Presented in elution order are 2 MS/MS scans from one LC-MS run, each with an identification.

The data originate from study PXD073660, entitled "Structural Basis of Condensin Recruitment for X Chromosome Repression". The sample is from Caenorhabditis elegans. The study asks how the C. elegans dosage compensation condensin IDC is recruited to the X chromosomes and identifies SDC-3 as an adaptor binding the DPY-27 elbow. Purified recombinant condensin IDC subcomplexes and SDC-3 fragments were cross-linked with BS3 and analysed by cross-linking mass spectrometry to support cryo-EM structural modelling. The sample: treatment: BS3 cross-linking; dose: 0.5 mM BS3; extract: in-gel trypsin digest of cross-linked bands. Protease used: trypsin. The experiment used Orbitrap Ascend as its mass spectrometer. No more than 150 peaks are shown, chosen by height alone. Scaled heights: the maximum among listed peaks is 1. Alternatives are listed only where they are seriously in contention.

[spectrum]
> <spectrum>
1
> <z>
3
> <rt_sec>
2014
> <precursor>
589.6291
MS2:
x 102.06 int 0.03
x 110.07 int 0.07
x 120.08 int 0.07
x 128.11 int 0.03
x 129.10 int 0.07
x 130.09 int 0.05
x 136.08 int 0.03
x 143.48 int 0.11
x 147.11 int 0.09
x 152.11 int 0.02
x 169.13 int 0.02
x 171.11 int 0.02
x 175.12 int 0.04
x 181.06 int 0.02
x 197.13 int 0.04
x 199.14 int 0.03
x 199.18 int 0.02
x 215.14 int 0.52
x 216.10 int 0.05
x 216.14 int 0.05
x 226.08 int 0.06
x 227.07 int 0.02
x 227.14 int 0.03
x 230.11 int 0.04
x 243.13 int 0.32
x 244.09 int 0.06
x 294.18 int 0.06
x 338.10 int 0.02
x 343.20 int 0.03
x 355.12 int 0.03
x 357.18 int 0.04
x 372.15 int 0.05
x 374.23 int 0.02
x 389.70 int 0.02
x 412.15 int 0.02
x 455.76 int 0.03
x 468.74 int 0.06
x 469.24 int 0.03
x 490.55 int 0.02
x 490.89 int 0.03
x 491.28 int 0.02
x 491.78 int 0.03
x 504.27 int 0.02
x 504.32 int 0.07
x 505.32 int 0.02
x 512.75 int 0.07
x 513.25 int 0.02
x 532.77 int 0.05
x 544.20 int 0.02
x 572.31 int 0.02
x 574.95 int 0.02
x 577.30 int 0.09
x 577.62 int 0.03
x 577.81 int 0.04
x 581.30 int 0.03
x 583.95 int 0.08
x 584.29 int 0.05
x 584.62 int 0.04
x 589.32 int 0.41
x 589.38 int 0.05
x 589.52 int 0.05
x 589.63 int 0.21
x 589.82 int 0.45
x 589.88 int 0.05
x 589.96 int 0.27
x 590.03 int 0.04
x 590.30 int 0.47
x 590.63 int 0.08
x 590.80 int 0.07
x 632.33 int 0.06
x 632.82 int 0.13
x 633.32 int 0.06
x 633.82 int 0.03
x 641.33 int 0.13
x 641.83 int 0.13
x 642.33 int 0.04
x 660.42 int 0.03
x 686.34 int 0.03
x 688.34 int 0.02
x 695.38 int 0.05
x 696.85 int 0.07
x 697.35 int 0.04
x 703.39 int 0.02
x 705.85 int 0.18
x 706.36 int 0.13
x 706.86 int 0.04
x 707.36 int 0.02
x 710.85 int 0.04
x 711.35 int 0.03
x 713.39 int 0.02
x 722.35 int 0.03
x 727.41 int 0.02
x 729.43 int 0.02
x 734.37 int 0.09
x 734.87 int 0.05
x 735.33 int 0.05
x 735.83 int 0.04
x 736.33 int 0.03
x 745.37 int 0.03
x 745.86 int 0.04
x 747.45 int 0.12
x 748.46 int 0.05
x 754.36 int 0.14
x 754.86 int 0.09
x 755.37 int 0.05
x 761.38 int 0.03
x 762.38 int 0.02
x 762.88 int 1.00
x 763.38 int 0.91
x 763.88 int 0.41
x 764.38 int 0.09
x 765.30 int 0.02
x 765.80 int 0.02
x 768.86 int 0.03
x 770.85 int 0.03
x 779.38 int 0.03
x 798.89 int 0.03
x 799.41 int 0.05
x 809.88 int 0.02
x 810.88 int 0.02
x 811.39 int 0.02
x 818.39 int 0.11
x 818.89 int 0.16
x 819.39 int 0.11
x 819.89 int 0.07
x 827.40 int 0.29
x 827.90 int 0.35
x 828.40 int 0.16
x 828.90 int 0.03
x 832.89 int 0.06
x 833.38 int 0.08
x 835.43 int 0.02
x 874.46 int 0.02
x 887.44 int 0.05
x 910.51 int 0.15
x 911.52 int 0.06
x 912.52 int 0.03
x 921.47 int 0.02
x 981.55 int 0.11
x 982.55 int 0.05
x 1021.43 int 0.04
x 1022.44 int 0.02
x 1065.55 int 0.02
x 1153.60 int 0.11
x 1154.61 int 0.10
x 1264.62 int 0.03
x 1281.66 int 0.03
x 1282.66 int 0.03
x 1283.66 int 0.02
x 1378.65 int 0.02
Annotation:
147.11  y1 +K
294.18  y2 +F
504.32  y4 +PL
660.42  y5 +R
747.45  y6 +S
374.23  y6 2+
910.51  y7 +Y
455.76  y7 2+
981.55  y8 +A
491.28  y8 2+
1153.60  y9 +D[Carbamidomethyl]
577.30  y9 2+
1281.66  y10 +Q
641.33  y10 2+
705.85  y11 2+ +E
762.88  y12 2+ +N
827.40  y13 2+ +E
243.13  b2 +LE
357.18  b3 +N
129.10  y1-H2O
130.09  y1-NH3
729.43  y6-H2O
1264.62  y10-NH3
632.33  y10-H2O 2+
632.82  y10-NH3 2+
696.85  y11-H2O 2+
754.36  y12-NH3 2+
818.39  y13-H2O 2+
818.89  y13-NH3 2+
215.14  a2
583.95  parent-NH3 3+
589.63  parent 3+
216.10  int EN-CO
226.08  int EN-H2O
244.09  int EN
372.15  int NEQ
544.20  int NEQD[Carbamidomethyl]
102.06  E immonium
120.08  F immonium
136.08  Y immonium
216.14  a2 13C
491.78  y8 2+ 13C
505.32  y4 13C
577.81  y9 2+ 13C
584.29  parent-NH3 3+ 13C
584.62  parent-NH3 3+ 13C2
589.96  parent 3+ 13C
590.30  parent 3+ 13C2
633.32  y10-NH3 2+ 13C
633.82  y10-NH3 2+ 13C2
641.83  y10 2+ 13C
642.33  y10 2+ 13C2
697.35  y11-H2O 2+ 13C
706.36  y11 2+ 13C
706.86  y11 2+ 13C2
707.36  y11 2+ 13C3
748.46  y6 13C
754.86  y12-NH3 2+ 13C
755.37  y12-NH3 2+ 13C2
763.38  y12 2+ 13C
763.88  y12 2+ 13C2
764.38  y12 2+ 13C3
819.39  y13-NH3 2+ 13C
819.89  y13-NH3 2+ 13C2
827.90  y13 2+ 13C
828.40  y13 2+ 13C2
828.90  y13 2+ 13C3
911.52  y7 13C
912.52  y7 13C2
982.55  y8 13C
1154.61  y9 13C
1282.66  y10 13C
1283.66  y10 13C2
Match: LENEQD[Carbamidomethyl]AYSRPLFK (0.90)
PTMs: carbamidomethylation on D6
Error: +1.1 ppm
Share of listed intensity explained: 72%

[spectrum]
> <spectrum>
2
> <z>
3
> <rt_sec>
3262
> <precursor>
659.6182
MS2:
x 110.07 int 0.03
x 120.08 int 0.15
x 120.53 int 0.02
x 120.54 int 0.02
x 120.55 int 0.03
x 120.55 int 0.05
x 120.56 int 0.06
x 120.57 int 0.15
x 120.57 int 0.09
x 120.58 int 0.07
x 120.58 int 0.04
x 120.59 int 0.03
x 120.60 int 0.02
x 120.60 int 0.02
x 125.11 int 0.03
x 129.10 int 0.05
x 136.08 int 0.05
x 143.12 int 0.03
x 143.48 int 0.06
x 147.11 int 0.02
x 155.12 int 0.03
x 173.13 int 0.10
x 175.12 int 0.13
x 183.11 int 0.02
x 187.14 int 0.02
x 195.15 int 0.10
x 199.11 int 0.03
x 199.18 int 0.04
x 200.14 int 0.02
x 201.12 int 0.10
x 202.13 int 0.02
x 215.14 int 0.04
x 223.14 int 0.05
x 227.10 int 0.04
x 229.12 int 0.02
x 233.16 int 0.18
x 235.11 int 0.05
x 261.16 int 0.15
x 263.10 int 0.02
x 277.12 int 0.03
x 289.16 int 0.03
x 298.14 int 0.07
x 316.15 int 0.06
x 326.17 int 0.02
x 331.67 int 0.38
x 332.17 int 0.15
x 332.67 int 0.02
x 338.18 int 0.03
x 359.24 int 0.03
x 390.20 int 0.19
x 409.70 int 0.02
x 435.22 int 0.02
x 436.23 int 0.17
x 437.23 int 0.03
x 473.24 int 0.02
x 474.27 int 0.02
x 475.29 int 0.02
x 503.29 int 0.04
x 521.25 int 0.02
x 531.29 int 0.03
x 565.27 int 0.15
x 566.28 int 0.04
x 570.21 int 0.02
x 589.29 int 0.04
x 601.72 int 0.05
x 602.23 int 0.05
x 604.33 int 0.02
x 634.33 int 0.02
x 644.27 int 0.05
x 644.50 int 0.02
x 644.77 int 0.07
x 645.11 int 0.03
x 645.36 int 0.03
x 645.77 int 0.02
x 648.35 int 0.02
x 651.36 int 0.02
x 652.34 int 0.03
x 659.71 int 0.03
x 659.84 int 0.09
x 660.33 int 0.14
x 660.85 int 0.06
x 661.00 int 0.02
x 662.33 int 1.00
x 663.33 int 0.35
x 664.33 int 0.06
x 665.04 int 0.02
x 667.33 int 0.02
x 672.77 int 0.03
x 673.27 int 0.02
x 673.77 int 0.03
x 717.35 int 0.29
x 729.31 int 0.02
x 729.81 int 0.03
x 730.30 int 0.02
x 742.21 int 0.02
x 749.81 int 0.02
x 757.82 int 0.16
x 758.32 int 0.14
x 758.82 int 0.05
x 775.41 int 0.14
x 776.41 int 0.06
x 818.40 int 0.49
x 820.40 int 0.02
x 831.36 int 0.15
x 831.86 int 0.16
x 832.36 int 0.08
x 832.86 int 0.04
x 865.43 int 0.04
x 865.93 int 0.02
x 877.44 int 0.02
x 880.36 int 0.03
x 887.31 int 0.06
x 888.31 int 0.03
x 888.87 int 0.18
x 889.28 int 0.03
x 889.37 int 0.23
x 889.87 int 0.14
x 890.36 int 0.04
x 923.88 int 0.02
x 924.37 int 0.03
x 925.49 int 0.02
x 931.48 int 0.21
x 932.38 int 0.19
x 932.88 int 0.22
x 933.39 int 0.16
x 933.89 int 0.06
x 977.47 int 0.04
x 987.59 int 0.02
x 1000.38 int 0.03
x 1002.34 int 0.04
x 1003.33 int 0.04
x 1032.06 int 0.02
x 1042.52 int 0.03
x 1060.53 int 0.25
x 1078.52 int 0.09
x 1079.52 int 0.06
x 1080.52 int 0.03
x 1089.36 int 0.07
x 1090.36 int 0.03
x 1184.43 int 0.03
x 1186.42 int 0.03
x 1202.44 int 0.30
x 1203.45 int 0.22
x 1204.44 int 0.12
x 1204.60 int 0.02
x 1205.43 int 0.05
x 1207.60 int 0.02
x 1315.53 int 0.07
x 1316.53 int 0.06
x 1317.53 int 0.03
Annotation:
175.12  y1 +R
289.16  y2 +N
436.23  y3 +F
565.27  y4 +E
662.33  y5 +P
331.67  y5 2+
775.41  y6 +L
977.47  y8 +SD
672.77  y11 2+ +D[Cation:Na]DD
729.31  y12 2+ +L
757.82  y13 2+ +G
831.36  y14 2+ +F
888.87  y15 2+ +D
932.38  y16 2+ +S
201.12  b2 +LS
316.15  b3 +D
1000.38  b9
1202.44  b11 +SD
1315.53  b12 +L
880.36  y15-NH3 2+
183.11  b2-H2O
298.14  b3-H2O
1184.43  b11-H2O
173.13  a2
199.11  int PE-CO
227.10  int PE
229.12  int DL
235.11  int DF-CO
263.10  int DF
277.12  int EF
326.17  int DLP
120.08  F immonium
202.13  b2 13C
332.17  y5 2+ 13C
332.67  y5 2+ 13C2
437.23  y3 13C
566.28  y4 13C
663.33  y5 13C
664.33  y5 13C2
673.27  y11 2+ 13C
673.77  y11 2+ 13C2
729.81  y12 2+ 13C
758.32  y13 2+ 13C
758.82  y13 2+ 13C2
776.41  y6 13C
831.86  y14 2+ 13C
832.36  y14 2+ 13C2
832.86  y14 2+ 13C3
889.37  y15 2+ 13C
889.87  y15 2+ 13C2
932.88  y16 2+ 13C
933.39  y16 2+ 13C2
933.89  y16 2+ 13C3
1203.45  b11 13C
1204.44  b11 13C2
1316.53  b12 13C
1317.53  b12 13C2
Match: LSDFGLDDDSDLPEFNR plus a sodium ion in place of a proton (+21.982 Da), site not determined (0.90)